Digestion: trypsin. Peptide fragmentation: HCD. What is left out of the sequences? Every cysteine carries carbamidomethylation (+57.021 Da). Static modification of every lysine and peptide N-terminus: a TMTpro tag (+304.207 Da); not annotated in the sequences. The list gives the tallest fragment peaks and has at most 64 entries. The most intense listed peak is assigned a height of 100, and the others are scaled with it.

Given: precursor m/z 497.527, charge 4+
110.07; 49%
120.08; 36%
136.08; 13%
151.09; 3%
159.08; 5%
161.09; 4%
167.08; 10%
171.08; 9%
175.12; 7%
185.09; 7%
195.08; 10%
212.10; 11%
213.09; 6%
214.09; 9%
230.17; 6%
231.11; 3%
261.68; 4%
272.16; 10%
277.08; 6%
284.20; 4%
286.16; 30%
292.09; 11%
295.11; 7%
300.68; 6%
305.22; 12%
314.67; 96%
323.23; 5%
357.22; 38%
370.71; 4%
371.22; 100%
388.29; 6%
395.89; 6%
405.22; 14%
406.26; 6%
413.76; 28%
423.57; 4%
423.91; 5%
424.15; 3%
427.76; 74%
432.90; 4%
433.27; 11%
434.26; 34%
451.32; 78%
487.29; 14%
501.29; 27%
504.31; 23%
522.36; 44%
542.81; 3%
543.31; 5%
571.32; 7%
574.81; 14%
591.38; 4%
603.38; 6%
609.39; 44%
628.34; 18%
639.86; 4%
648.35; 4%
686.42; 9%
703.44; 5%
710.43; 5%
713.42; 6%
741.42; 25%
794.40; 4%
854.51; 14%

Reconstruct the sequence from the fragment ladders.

For precursor m/z 497.527 and charge 4+: neutral mass 1986.079 Da.

y ladder (C-terminus first), start = water + proton (19.018):
y1 451.32: +432.30 = K(+304.21)
y2 522.36: +71.04 = A
y3 609.39: +87.03 = S
y4 710.43: +101.04 = T
Gap from the last y ion to MH+: 1276.66 = a gap of unknown composition

b series, read from the N-terminus, starting from a proton (1.007):
b1 434.26: +433.25 = E with the terminal +304.21
b2 571.32: +137.06 = H
b3 628.34: +57.02 = G
b4 741.42: +113.08 = L/I
b5 854.51: +113.09 = L/I

Joining the ladders at b 854.51 and y 710.43: 423.15 = a gap of unknown composition

Combined: EHGLL<gap 423.15>TSAK. These steps give only the mass of each gap. Mass does not tell L from I, so L stands for either.

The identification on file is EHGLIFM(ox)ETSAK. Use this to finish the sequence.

FM(ox)E weighs 423.146, for the gap of 423.15.
Peptide mass: 1986.074 Da (calculated).

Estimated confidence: 99%
Annotated peaks: 110.07 (immonium H) | 120.08 (immonium F) | 159.08 (internal-SA) | 261.68 (y2^2) | 277.08 (internal-M(ox)E) | 284.20 (internal-GLI) | 286.16 (b2^2) | 295.11 (internal-FM(ox)) | 305.22 (whole tag) | 314.67 (b3^2) | 371.22 (b4^2) | 406.26 (a1) | 424.15 (internal-FM(ox)E) | 427.76 (b5^2) | 434.26 (b1) | 451.32 (y1) | 501.29 (b6^2) | 522.36 (y2) | 571.32 (b2) | 574.81 (b7^2) | 591.38 (y3-H2O) | 609.39 (y3) | 628.34 (b3) | 710.43 (y4) | 713.42 (a4) | 741.42 (b4) | 854.51 (b5)